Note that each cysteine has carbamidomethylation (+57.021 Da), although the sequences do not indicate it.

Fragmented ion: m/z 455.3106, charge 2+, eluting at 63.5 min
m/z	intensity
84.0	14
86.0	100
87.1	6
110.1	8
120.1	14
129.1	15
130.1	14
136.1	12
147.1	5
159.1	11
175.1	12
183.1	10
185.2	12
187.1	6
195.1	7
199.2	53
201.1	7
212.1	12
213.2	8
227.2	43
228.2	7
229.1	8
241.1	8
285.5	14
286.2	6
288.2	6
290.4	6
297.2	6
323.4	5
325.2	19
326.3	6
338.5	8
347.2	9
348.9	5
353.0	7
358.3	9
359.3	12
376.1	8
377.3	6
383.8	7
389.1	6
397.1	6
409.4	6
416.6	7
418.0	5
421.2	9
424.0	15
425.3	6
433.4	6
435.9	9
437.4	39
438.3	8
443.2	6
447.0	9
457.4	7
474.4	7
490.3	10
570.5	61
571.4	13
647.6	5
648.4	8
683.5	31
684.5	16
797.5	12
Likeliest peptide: ILLPGGLVK, probability 0.99
Modified residues: none; Precursor mass error: +0.8 ppm; Bonds covered: 5 of 8; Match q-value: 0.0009; Organism: Toxoplasma gondii; Precursor neutral mass: 908.607 Da; Stretches of unproven order: L7-V8
Matched peaks: 129.1 (y1-18), 147.1 (y1), 199.2 (a2), 227.2 (b2), 359.3 (y3), 409.4 (a4), 437.4 (b4), 438.3 (b4 isotope), 570.5 (y6), 571.4 (y6 isotope), 683.5 (y7), 684.5 (y7 isotope)

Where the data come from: Source species: Toxoplasma gondii. Digestion enzyme: trypsin. MS/MS acquired on Orbitrap Eclipse. Fragment m/z values are accurate only to about 0.5.